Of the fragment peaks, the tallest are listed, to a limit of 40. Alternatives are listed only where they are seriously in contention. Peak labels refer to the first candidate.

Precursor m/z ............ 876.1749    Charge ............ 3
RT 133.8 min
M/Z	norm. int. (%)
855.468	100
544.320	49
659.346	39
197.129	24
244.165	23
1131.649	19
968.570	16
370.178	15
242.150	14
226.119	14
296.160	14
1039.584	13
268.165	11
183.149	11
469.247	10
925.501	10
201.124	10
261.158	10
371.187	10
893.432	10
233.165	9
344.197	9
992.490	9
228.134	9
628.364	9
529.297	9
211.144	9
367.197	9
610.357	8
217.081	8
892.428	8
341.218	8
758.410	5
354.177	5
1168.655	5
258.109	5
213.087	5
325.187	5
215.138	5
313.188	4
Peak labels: y6 544.320 | y7 659.346 | y8 758.410 | y9 855.468 | y11 1039.584 | b6 529.297 | b7 628.364 | b11 968.570 | b12 1131.649 | b7-H2O 610.357 | int(IP-CO) 183.149 | int(PV) 197.129 | int(IP) 211.144 | int(LT) 215.138 | int(IGG) 228.134 | int(FL-CO) 233.165 | int(GLA) 242.150 | int(FL) 261.158 | int(GLAA) 313.188 | int(IGGL) 341.218 | int(PVF) 344.197
Best candidate: SGLTGLVIGGLYPVFLAIPVN(+0.98)GGLAAR (prob. 90%)
Modifications: deamidation on N21; Chemical formula: C123H200N30O33; Monoisotopic mass: 2625.4894 Da; Error: +5.1 ppm; Intensity explained: 67%; Cleavages seen: 9 of 26; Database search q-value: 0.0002; Protein match: Transmembrane protein 126A (TMEM126A, Q9H061); Position in protein: 106-132; Species: Homo sapiens; Precursor neutral mass: 2625.503 Da

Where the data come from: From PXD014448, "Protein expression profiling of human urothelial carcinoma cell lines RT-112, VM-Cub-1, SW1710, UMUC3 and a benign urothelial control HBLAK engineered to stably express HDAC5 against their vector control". Taxonomy: Homo sapiens. The sample: strain: RT-112; material: cultured cells; genotype: HDAC5 overexpression (lentiviral); health: urothelial carcinoma; medium: DMEM GlutaMAX with 10% fetal calf serum. For digestion, trypsin was used. For these measurements the instrument was Q Exactive and fragmentation was done by HCD.